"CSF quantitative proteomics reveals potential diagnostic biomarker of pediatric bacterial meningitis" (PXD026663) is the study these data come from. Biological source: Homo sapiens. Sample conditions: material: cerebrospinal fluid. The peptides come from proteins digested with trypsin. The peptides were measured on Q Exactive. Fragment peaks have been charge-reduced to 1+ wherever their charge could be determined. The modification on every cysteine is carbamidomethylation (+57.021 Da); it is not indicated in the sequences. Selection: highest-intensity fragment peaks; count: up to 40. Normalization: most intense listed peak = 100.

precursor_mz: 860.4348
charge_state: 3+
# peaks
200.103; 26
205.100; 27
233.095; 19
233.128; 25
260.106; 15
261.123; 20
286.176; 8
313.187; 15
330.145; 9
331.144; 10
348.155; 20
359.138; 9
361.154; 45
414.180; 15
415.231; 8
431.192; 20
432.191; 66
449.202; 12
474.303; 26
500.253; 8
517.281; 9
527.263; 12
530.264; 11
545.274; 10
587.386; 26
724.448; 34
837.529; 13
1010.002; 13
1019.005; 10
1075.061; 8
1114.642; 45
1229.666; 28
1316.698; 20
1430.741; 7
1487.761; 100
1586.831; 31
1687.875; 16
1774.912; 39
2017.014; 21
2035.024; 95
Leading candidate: TMQALPYSTVGNSN(deam)NYLHLSVLR (prob. 95%)
Modifications: deamidation on N14 | Molecular formula: C113H179N31O36S | Explained intensity: 90% | Protein match: Complement C3 (C3, P01024) | Protein's organism: Homo sapiens | Measured neutral mass: 2578.283 Da
What each peak is:
mz,ion
200.103,internal-QA
205.100,a2
233.095,b2
233.128,internal-PY-28
260.106,internal-MQ
261.123,internal-PY
313.187,internal-QAL
330.145,internal-PYS-18
331.144,internal-MQA
348.155,internal-PYS
361.154,b3
414.180,b4-18
432.191,b4
449.202,internal-PYST
474.303,y4
517.281,a5
527.263,b5-18
545.274,b5
587.386,y5
724.448,y6
837.529,y7
1114.642,y9
1229.666,y10
1316.698,y11
1430.741,y12
1487.761,y13
1586.831,y14
1687.875,y15
1774.912,y16
2017.014,y18-18
2035.024,y18